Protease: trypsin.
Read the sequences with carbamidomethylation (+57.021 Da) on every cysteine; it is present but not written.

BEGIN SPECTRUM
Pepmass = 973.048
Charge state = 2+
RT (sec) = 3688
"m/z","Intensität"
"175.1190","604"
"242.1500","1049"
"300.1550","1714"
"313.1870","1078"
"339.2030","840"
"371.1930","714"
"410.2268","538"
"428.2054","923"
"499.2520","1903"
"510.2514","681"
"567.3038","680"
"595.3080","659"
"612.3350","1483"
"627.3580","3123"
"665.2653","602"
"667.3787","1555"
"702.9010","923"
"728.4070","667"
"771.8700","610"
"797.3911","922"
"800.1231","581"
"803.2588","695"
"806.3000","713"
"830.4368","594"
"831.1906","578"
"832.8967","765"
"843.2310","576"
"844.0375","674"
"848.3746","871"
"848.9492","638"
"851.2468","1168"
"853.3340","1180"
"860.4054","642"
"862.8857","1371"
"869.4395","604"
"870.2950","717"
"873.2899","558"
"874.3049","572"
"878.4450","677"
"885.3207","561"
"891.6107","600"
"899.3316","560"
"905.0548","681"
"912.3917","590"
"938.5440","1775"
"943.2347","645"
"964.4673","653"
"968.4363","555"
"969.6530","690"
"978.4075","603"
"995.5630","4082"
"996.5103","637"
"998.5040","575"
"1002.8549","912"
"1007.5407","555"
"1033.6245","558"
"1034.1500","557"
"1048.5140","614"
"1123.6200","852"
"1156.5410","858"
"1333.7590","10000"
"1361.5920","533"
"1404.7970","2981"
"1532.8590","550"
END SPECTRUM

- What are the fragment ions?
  {"175.1190": "y1", "627.3580": "y5", "728.4070": "y6", "938.5440": "y8", "995.5630": "y9", "1123.6200": "y10", "1333.7590": "y12", "667.3787": "y12++", "1404.7970": "y13", "702.9010": "y13++", "1532.8590": "y14", "300.1550": "b3", "612.3350": "b6", "595.3080": "b6-NH3", "242.1500": "int(LQ)", "313.1870": "int(ALQ)", "339.2030": "int(PLQ)"}

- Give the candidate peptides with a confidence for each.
  IDALQAPLQGPLTPQQVR
Match confidence: 99%

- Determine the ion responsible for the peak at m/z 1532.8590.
  The peak at m/z 1532.8590 is assigned to y14, which represents the last 14 residues (QAPLQGPLTPQQVR), charge 1+.

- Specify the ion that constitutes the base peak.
  The peak at m/z 1333.7590 comes from y12, that is, the last 12 residues (PLQGPLTPQQVR), charge 1+.

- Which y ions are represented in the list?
  y1, y5, y6, y8, y9, y10, y12, y13 and y14.